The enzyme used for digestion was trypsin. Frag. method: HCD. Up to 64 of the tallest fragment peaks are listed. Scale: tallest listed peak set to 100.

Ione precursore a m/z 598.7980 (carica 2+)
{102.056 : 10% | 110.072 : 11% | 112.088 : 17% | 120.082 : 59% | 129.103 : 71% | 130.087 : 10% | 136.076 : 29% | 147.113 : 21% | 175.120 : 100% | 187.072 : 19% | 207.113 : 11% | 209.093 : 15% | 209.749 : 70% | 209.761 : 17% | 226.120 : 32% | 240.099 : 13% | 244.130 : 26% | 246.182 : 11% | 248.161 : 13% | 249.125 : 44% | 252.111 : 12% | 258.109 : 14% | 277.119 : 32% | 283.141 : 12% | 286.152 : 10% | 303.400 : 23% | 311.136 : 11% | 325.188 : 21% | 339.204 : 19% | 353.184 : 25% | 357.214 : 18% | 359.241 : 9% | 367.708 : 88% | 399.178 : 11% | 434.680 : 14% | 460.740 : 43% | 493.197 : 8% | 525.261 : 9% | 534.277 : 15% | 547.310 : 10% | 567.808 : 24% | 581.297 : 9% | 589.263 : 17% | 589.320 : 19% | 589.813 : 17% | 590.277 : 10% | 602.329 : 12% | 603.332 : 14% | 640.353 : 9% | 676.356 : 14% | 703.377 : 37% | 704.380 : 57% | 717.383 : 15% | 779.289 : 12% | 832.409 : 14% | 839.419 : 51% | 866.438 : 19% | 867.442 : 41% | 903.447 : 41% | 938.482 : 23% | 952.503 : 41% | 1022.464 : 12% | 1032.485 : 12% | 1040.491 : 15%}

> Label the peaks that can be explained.
175.120 = y(1) +R, 367.708 = y(5)²⁺, 460.740 = y(7)²⁺ +AD, 525.261 = y(8)²⁺ +E, 277.119 = b(2) +FE, 1022.464 = b(8), 589.320 = y(4)-NH3, 717.383 = y(5)-NH3, 832.409 = y(6)-NH3, 903.447 = y(7)-NH3, 1032.485 = y(8)-NH3, 249.125 = a(2), 590.277 = prec-NH3²⁺, 102.056 = Imm-E, 112.088 = Imm-R-NH3, 120.082 = Imm-F

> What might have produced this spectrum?
FEADQQFRR
Conf.: confident, 99%
Not ruled out: none in contention
Probably mixed in: DKLYEAEVTK, charge 2, m/z 598.32; its peaks: 147.113 = y(1), 244.130 = b(2), 248.161 = y(2), 357.214 = b(3), 547.310 = y(5), 676.356 = y(6), 839.419 = y(7), 952.503 = y(8)